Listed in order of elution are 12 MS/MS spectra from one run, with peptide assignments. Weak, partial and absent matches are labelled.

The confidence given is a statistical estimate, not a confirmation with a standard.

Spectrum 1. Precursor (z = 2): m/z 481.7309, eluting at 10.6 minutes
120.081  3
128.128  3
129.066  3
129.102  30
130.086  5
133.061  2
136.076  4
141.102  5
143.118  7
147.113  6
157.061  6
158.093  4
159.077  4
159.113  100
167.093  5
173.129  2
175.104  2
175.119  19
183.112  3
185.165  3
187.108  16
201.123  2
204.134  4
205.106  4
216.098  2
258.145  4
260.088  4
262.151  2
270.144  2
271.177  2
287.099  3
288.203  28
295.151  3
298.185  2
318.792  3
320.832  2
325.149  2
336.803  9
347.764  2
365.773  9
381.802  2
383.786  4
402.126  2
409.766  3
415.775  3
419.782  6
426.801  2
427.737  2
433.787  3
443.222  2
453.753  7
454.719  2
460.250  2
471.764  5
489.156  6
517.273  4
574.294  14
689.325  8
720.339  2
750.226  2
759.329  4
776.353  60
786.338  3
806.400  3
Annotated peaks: 175.119 [y(1) +R], 288.203 [y(2) +I], 460.250 [y(3) +D(cam)], 574.294 [y(4) +N], 689.325 [y(5) +D], 776.353 [y(6) +S], 187.108 [b(2) +SV], 158.093 [y(1)-NH3], 271.177 [y(2)-NH3], 443.222 [y(3)-NH3], 759.329 [y(6)-NH3], 159.113 [a(2)], 287.099 [int ND(cam)], 402.126 [int DND(cam)], 489.156 [int SDND(cam)]
Suggested sequence: SVSDND(cam)IR
Confidence in the match: 75%
Other contenders: none close

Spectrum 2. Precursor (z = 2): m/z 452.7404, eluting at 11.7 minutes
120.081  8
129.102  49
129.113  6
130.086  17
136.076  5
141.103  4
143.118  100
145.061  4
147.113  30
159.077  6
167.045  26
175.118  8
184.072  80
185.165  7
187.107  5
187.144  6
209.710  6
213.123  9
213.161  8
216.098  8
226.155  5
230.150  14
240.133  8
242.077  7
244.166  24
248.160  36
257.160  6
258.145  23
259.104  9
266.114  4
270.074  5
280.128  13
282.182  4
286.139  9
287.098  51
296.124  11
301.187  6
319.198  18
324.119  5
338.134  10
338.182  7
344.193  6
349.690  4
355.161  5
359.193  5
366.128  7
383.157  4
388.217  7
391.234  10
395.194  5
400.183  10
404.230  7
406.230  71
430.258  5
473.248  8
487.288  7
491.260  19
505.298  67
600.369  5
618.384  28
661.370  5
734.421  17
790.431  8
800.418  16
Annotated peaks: 147.113 [y(1) +K], 248.160 [y(2) +T], 319.198 [y(3) +A], 406.230 [y(4) +S], 505.298 [y(5) +V], 618.384 [y(6) +L], 790.431 [y(7) +D(cam)], 287.098 [b(2) +ND(cam)], 400.183 [b(3) +L], 129.102 [y(1)-H2O], 130.086 [y(1)-NH3], 230.150 [y(2)-H2O], 301.187 [y(3)-H2O], 388.217 [y(4)-H2O], 487.288 [y(5)-H2O], 600.369 [y(6)-H2O], 270.074 [b(2)-NH3], 383.157 [b(3)-NH3], 259.104 [a(2)], 240.133 [int VSA-H2O], 258.145 [int VSA], 359.193 [int VSAT]
Suggested sequence: ND(cam)LVSATK
Confidence in the match: 70%
Other contenders: (cam)-NDLVSATK (20%)

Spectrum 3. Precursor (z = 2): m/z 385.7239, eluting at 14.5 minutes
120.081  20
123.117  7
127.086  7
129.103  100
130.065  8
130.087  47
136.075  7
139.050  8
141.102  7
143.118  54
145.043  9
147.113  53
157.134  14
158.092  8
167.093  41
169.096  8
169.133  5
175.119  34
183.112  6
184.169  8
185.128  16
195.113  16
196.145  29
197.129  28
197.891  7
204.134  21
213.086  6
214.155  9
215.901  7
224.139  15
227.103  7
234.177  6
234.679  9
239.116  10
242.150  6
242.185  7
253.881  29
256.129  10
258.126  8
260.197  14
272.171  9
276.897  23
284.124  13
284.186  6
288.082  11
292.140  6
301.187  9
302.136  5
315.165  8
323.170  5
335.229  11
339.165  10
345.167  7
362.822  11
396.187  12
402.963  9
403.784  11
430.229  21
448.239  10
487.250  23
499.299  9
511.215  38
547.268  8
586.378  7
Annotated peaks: 147.113 [y(1) +K], 204.134 [y(2) +G], 430.229 [y(4) +PE], 242.150 [b(2) +(cam)-LA], 129.103 [y(1)-H2O], 130.087 [y(1)-NH3], 315.165 [y(3)-H2O], 224.139 [b(2)-H2O], 143.118 [a(1)], 214.155 [a(2)], 284.124 [int PEG]
Suggested sequence: (cam)-LAVPEGK
Confidence in the match: 50%
Other contenders: none close

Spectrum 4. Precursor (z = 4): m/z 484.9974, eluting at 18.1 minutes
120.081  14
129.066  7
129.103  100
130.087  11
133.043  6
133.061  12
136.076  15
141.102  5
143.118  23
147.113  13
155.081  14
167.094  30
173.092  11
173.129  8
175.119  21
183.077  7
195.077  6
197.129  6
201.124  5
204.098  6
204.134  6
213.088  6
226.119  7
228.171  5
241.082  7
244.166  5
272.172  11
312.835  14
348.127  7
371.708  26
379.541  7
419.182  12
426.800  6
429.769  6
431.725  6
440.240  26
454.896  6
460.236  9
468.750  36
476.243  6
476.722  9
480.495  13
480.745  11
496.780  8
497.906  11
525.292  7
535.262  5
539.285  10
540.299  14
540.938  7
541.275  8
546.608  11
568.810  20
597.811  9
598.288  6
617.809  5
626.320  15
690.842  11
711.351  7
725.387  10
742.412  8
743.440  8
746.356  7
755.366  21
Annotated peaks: 175.119 [y(1) +R], 272.172 [y(2) +P], 742.412 [y(5) +WQR], 371.708 [y(5)++], 468.750 [y(6)++ +H(cam)], 312.835 [y(6)+++], 525.292 [y(7)++ +I], 568.810 [y(8)++ +S], 379.541 [y(8)+++], 626.320 [y(9)++ +D], 690.842 [y(10)++ +E], 546.608 [y(12)+++ +KE], 598.288 [b(10)++], 725.387 [y(5)-NH3], 460.236 [y(6)-NH3++], 617.809 [y(9)-NH3++], 183.077 [b(2)-H2O], 539.285 [b(5)-H2O], 746.356 [b(12)-H2O++], 173.092 [a(2)], 480.495 [p-H2O++++], 480.745 [p-NH3++++]
Suggested sequence: EAVKEEDSIH(cam)WQRPR
Confidence in the match: 50%
Other contenders: EAVKEED(cam)SIHWQRPR (15%); EAVKEE(cam)DSIHWQRPR (5%)

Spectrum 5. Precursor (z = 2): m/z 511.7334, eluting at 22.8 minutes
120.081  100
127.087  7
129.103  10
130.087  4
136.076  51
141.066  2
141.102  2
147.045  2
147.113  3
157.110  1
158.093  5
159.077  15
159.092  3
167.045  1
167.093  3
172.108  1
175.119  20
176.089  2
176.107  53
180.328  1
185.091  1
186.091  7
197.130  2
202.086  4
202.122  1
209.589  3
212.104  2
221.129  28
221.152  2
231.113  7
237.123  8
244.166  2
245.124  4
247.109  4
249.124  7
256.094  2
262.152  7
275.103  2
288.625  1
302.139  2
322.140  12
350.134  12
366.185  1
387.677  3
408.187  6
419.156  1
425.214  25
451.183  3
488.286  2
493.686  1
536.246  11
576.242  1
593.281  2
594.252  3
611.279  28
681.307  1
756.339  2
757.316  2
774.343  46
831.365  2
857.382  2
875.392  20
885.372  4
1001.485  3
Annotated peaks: 175.119 [y(1) +R], 262.152 [y(2) +S], 425.214 [y(3) +Y], 611.279 [y(4) +E(cam)], 774.343 [y(5) +Y], 387.677 [y(5)++], 875.392 [y(6) +T], 249.124 [b(2) +FT], 157.110 [y(1)-H2O], 158.093 [y(1)-NH3], 245.124 [y(2)-NH3], 408.187 [y(3)-NH3], 594.252 [y(4)-NH3], 756.339 [y(5)-H2O], 757.316 [y(5)-NH3], 857.382 [y(6)-H2O], 231.113 [b(2)-H2O], 221.129 [a(2)], 322.140 [int YE(cam)-CO], 350.134 [int YE(cam)], 451.183 [int TYE(cam)], 120.081 [immonium F], 136.076 [immonium Y]
Suggested sequence: FTYE(cam)YSR
Confidence in the match: 90%
Other contenders: none close

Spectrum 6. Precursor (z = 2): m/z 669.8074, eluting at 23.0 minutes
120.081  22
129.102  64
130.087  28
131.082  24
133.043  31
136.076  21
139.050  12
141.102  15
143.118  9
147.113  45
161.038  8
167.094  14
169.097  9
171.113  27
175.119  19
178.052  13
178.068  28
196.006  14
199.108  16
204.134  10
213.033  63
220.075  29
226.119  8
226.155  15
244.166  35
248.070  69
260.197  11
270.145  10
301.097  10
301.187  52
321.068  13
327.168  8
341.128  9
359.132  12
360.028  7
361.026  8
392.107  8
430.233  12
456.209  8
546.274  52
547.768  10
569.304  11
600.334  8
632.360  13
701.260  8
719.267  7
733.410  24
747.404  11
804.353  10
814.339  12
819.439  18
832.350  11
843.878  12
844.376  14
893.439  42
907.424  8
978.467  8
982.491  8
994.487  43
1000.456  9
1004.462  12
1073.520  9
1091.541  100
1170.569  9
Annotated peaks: 147.113 [y(1) +K], 260.197 [y(2) +L], 632.360 [y(5) +D(cam)SL], 733.410 [y(6) +T], 893.439 [y(7) +C(cam)], 994.487 [y(8) +T], 1091.541 [y(9) +P], 546.274 [y(9)++], 248.070 [b(2) +SC(cam)], 129.102 [y(1)-H2O], 130.087 [y(1)-NH3], 1073.520 [y(9)-H2O], 220.075 [a(2)], 719.267 [int PTC(cam)TD(cam)S], 133.043 [immonium C(cam)]
Suggested sequence: SC(cam)PTC(cam)TD(cam)SLLK
Confidence in the match: 70%
Other contenders: none close

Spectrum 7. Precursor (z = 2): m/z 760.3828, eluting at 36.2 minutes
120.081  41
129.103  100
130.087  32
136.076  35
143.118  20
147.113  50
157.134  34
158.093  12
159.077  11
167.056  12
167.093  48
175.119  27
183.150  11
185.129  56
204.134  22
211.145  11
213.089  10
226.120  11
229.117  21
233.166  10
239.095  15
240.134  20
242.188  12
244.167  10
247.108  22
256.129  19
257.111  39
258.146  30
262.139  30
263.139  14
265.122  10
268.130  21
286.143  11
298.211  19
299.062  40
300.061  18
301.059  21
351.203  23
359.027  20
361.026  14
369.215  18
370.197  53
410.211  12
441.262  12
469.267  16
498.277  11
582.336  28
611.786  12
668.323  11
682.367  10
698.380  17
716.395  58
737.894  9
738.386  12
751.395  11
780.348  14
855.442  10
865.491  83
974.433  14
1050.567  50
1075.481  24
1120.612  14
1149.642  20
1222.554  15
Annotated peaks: 147.113 [y(1) +K], 262.139 [y(2) +D], 780.348 [y(6)], 974.433 [y(7) +H(cam)], 1075.481 [y(8) +T], 1222.554 [y(9) +F], 611.786 [y(9)++], 668.323 [y(10)++ +L], 185.129 [b(2) +AL], 298.211 [b(3) +L], 855.442 [b(7)], 129.103 [y(1)-H2O], 130.087 [y(1)-NH3], 157.134 [a(2)], 120.081 [immonium F]
Suggested sequence: ALLFTH(cam)DQFQDK
Confidence in the match: 70%
Other contenders: none close

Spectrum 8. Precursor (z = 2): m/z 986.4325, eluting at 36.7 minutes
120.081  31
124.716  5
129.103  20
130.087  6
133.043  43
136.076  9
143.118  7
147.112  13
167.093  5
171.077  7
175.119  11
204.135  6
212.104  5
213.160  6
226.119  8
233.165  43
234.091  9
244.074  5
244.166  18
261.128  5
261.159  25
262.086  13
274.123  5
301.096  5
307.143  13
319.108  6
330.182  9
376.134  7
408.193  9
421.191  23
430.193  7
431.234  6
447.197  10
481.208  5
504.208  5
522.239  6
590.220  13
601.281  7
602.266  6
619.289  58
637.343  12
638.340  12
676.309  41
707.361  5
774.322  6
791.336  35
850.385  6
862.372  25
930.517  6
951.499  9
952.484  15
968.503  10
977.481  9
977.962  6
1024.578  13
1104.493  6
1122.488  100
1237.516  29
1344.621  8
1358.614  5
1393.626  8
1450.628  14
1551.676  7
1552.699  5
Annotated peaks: 147.112 [y(1) +K], 307.143 [y(2) +C(cam)], 408.193 [y(3) +T], 619.289 [y(5) +PN], 791.336 [y(6) +D(cam)], 862.372 [y(7) +A], 1122.488 [y(9) +PY], 1237.516 [y(10) +D], 1551.676 [y(14)], 261.159 [b(2) +FL], 421.191 [b(3) +C(cam)], 522.239 [b(4) +T], 850.385 [b(8)], 1450.628 [b(13)], 129.103 [y(1)-H2O], 130.087 [y(1)-NH3], 601.281 [y(5)-H2O], 602.266 [y(5)-NH3], 233.165 [a(2)], 212.104 [int PN], 234.091 [int C(cam)T-CO], 244.074 [int C(cam)T-H2O], 262.086 [int C(cam)T], 274.123 [int LC(cam)], 301.096 [int C(cam)TG-H2O], 319.108 [int C(cam)TG], 504.208 [int PYAD(cam)], 120.081 [immonium F], 133.043 [immonium C(cam)], 136.076 [immonium Y]
Suggested sequence: FLC(cam)TGGVDPYAD(cam)PNTC(cam)K
Confidence in the match: 75%
Other contenders: none close

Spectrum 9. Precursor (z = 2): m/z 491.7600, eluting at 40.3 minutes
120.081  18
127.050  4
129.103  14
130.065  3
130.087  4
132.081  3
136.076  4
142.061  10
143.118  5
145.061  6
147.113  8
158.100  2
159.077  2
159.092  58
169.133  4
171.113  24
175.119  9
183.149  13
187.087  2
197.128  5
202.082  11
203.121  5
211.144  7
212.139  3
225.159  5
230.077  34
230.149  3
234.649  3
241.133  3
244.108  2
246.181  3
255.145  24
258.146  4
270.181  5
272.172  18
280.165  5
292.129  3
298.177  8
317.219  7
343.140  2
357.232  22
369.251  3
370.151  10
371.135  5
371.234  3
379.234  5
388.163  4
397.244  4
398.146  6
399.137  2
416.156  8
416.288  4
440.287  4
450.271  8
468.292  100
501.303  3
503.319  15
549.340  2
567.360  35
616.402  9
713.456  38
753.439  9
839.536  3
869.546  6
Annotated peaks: 175.119 [y(1) +R], 272.172 [y(2) +P], 468.292 [y(4) +PV], 234.649 [y(4)++], 567.360 [y(5) +V], 753.439 [y(6) +W], 230.077 [b(2) +D(cam)G], 416.156 [b(3) +W], 255.145 [y(2)-NH3], 398.146 [b(3)-H2O], 145.061 [a(1)], 202.082 [a(2)], 388.163 [a(3)], 169.133 [int VP-CO], 197.128 [int VP], 244.108 [int GW], 159.092 [immonium W]
Suggested sequence: D(cam)GWVPVPR
Confidence in the match: 45%
Other contenders: (cam)-DGWVPVPR (25%)

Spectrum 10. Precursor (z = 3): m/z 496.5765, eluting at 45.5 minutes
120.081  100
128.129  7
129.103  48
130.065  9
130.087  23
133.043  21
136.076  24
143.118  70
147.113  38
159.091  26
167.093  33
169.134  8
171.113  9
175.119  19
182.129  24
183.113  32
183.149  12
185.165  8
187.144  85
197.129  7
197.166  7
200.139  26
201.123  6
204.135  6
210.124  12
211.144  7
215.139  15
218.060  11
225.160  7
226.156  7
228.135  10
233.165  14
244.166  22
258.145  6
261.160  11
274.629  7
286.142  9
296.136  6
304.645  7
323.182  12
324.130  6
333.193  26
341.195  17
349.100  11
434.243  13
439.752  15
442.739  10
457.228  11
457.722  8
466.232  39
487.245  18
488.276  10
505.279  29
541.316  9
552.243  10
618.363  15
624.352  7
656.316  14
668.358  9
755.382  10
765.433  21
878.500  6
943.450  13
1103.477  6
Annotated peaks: 147.113 [y(1) +K], 341.195 [y(2) +H(cam)], 656.316 [y(4) +WE], 755.382 [y(5) +V], 943.450 [y(7) +GM], 1103.477 [y(8) +C(cam)], 552.243 [y(8)++], 215.139 [b(2) +TL], 129.103 [y(1)-H2O], 130.087 [y(1)-NH3], 323.182 [y(2)-H2O], 197.129 [b(2)-H2O], 187.144 [a(2)], 244.166 [a(3)], 349.100 [int C(cam)GM], 133.043 [immonium C(cam)], 159.091 [immonium W]
Suggested sequence: TLGLC(cam)GMVWEH(cam)K
Confidence in the match: 75%
Other contenders: none close

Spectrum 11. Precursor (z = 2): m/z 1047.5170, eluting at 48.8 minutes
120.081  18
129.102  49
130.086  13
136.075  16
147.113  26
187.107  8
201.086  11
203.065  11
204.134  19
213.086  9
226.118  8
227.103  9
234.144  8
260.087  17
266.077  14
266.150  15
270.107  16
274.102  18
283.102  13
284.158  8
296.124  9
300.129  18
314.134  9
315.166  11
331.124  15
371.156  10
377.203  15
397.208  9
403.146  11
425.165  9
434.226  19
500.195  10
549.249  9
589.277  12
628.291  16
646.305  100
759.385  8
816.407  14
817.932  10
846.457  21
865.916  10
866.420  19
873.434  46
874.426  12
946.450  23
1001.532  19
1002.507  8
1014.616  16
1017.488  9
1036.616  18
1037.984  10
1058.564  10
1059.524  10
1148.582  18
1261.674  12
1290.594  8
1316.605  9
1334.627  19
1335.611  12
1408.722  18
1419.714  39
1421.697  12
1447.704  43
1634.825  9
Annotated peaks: 147.113 [y(1) +K], 873.434 [y(7)], 1001.532 [y(8) +K], 1148.582 [y(9) +F], 1261.674 [y(10) +L], 1408.722 [y(11) +F], 846.457 [y(14)++ +PSV], 203.065 [b(2) +SD], 274.102 [b(3) +A], 403.146 [b(4) +E], 500.195 [b(5) +P], 946.450 [b(9)], 129.102 [y(1)-H2O], 130.086 [y(1)-NH3], 266.150 [int PSV-H2O], 284.158 [int PSV], 296.124 [int EPS-H2O], 314.134 [int EPS], 120.081 [immonium F]
Suggested sequence: SDAEPSVFLFKPSD(cam)EQLK
Confidence in the match: 20%
Other contenders: SDAEPSVFLFKPSDE(cam)QLK (15%)

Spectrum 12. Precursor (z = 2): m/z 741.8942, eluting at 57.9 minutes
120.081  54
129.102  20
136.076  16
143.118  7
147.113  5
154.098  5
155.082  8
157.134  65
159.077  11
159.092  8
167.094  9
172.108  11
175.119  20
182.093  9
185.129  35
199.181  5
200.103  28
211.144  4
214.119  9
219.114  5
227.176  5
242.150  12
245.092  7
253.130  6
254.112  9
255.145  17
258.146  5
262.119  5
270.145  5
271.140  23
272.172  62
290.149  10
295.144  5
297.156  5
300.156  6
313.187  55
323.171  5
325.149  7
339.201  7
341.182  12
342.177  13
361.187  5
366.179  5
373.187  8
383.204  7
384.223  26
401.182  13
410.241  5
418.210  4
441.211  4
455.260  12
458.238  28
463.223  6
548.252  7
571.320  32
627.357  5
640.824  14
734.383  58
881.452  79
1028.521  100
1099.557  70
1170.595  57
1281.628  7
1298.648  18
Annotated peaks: 175.119 [y(1) +R], 272.172 [y(2) +P], 458.238 [y(3) +E(cam)], 571.320 [y(4) +L], 734.383 [y(5) +Y], 881.452 [y(6) +F], 1028.521 [y(7) +F], 1099.557 [y(8) +A], 1170.595 [y(9) +A], 1298.648 [y(10) +Q], 185.129 [b(2) +AI], 313.187 [b(3) +Q], 384.223 [b(4) +A], 455.260 [b(5) +A], 255.145 [y(2)-NH3], 441.211 [y(3)-NH3], 1281.628 [y(10)-NH3], 640.824 [y(10)-H2O++], 157.134 [a(2)], 172.108 [int QA-CO], 200.103 [int QA], 219.114 [int AF], 242.150 [int IQ], 271.140 [int QAA], 290.149 [int AAF], 295.144 [int FF], 300.156 [int LE(cam)], 366.179 [int AFF], 418.210 [int QAAF], 120.081 [immonium F], 136.076 [immonium Y]
Suggested sequence: AIQAAFFYLE(cam)PR
Confidence in the match: 90%
Other contenders: none close

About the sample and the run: Enzymatic digestion was performed using trypsin. Note that the data were acquired on Q Exactive HF with HCD fragmentation.